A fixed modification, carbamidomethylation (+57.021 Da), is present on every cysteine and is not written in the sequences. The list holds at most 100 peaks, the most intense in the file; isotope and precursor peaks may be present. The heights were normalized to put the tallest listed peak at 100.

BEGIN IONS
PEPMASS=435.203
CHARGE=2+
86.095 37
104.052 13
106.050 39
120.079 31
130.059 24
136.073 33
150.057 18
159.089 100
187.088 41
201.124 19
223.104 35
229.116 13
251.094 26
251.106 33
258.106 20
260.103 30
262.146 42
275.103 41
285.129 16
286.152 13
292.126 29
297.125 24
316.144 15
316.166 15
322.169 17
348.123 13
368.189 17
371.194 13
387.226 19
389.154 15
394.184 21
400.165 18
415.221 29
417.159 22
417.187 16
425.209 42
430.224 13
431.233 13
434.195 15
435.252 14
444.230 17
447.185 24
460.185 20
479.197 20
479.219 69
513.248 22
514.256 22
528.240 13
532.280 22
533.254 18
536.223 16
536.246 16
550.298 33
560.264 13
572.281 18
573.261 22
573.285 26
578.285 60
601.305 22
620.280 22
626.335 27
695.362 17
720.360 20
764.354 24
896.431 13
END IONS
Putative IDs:
1) YSLDVWS, probability 85%
Mods: none
Formula: C41H56N8O13
Calculated monoisotopic mass: 868.3967 Da
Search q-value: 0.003
Measured neutral mass: 868.391 Da
Order not fixed by the main ion series: Y1-S2, L3-D4
Peaks accounted for: 479.219: b4, 578.285: b5, 106.050: y1, 86.095: imm(L/I), 223.104: a2, 136.073: imm(Y), 251.106: b2, 292.126: y2, 415.221: SLDV internal, 764.354: b6, 601.305: y5-H2O, 560.264: b5-H2O

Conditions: The sample was prepared from Homo sapiens. Experimental condition: material: induced pluripotent stem cells; strain: 32R1-P32. Peptides were produced with trypsin as the protease. The instrument was TripleTOF 5600.